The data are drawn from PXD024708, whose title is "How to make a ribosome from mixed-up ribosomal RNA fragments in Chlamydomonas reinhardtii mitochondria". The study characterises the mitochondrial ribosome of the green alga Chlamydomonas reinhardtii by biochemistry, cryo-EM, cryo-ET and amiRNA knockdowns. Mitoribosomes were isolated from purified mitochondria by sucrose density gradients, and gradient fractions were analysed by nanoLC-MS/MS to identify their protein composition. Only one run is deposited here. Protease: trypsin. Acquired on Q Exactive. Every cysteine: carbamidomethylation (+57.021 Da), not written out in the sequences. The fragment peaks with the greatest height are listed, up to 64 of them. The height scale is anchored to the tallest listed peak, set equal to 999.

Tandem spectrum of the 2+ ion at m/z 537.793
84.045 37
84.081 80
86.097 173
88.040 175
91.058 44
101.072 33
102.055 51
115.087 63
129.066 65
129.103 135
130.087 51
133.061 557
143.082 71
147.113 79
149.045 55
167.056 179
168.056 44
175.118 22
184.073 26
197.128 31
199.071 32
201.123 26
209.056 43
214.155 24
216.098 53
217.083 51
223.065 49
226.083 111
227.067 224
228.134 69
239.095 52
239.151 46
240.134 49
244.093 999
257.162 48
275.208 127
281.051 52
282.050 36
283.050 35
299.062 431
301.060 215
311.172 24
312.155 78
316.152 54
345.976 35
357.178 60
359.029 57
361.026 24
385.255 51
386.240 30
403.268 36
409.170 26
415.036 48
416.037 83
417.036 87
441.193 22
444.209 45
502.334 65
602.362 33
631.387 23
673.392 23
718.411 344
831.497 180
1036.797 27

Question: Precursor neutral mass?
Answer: 1073.571 Da, obtained as 2 × (m/z − 1.00728).

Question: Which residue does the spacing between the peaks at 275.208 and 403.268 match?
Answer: Spacing 128.060 -> glutamine (Q), residue mass 128.059.

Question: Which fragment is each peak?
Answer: 147.113 -> y1 +K | 275.208 -> y2 +K | 403.268 -> y3 +Q | 502.334 -> y4 +V | 718.411 -> y6 +SE | 831.497 -> y7 +I | 244.093 -> b2 +DQ | 357.178 -> b3 +I | 444.209 -> b4 +S | 129.103 -> y1-H2O | 130.087 -> y1-NH3 | 385.255 -> y3-H2O | 386.240 -> y3-NH3 | 226.083 -> b2-H2O | 227.067 -> b2-NH3 | 88.040 -> a1 | 216.098 -> a2 | 199.071 -> int(SE-H2O) | 201.123 -> int(IS) | 217.083 -> int(SE) | 228.134 -> int(VQ) | 257.162 -> int(QK) | 316.152 -> int(SEV) | 84.045 -> Imm-E-H2O | 84.081 -> Imm-K-NH3 | 86.097 -> Imm-L/I | 101.072 -> Imm-Q | 102.055 -> Imm-E

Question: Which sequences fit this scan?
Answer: DQISEVQKK
Conf.: 0.99
Alternatives: none found

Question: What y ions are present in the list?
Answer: y1, y2, y3, y4, y6 and y7.

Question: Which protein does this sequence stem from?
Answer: Large ribosomal subunit protein eL24-related N-terminal domain-containing protein (CHLRE_09g391097v5, A0A2K3DE61), residues 88 to 96.